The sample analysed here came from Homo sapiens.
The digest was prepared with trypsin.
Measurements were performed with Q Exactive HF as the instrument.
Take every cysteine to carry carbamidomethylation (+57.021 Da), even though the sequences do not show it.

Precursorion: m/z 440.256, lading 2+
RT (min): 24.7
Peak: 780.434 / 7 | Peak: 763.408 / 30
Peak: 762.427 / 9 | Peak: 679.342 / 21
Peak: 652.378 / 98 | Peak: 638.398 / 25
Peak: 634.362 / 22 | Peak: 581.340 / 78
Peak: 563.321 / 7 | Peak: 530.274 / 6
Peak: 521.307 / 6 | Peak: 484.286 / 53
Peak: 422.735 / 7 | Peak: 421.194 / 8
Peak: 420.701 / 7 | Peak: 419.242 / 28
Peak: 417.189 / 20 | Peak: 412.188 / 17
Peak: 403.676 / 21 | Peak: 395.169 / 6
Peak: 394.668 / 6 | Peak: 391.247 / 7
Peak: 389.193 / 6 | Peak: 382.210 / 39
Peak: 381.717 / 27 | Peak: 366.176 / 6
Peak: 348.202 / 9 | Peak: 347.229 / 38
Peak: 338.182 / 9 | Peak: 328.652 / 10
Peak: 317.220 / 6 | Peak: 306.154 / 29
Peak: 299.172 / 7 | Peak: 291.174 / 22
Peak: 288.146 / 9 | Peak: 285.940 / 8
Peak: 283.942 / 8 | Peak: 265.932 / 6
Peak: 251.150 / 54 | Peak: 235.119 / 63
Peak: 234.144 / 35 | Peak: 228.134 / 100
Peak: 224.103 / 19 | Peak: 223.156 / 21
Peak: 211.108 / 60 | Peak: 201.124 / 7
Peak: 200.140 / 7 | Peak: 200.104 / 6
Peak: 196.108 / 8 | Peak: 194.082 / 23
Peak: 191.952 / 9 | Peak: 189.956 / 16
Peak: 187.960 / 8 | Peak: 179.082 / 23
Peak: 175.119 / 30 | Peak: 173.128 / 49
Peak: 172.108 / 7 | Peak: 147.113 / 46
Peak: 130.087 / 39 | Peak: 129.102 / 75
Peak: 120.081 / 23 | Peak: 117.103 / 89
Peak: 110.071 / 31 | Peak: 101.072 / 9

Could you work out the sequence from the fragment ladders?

From precursor m/z 440.256 and charge 2+, the neutral mass comes to 878.497 Da.

y series, C-terminal end first, starting from the mass of water plus a proton (19.018):
y1 147.113: +128.095 = K
y2 234.144: +87.031 = S
y3 347.229: +113.085 = L/I
y4 484.286: +137.057 = H
y5 581.340: +97.054 = P
y6 652.378: +71.038 = A
y7 780.434: +128.056 = Q
From the last y ion to the whole peptide (MH+): 99.07 = V

b ions in order from the N-terminus, measured from a proton (1.007):
b2 228.134: +227.127 = a gap, perhaps A + R, or L/I + N, or Q + V
b3 299.172: +71.038 = A

The assignment is VQAPHLSK, and calculation gives its mass as 878.497 Da. Note that the steps do not separate L from I.

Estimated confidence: 99%
Matched peaks: 101.072 [Imm-Q], 110.071 [Imm-H], 129.102 [y_1-18], 130.087 [y_1-17], 147.113 [y_1], 172.108 [internal QA-28], 173.128 [internal LS-28], 200.104 [internal QA], 200.140 [a_2], 201.124 [internal LS], 211.108 [b_2-17], 223.156 [internal HL-28], 228.134 [b_2], 234.144 [y_2], 235.119 [internal PH], 251.150 [internal HL], 291.174 [y_5^2], 299.172 [b_3], 306.154 [internal APH], 338.182 [internal HLS], 347.229 [y_3], 348.202 [internal PHL], 381.717 [y_7-18^2], 382.210 [y_7-17^2], 419.242 [internal APHL], 484.286 [y_4], 581.340 [y_5], 634.362 [y_6-18], 652.378 [y_6], 762.427 [y_7-18], 763.408 [y_7-17], 780.434 [y_7]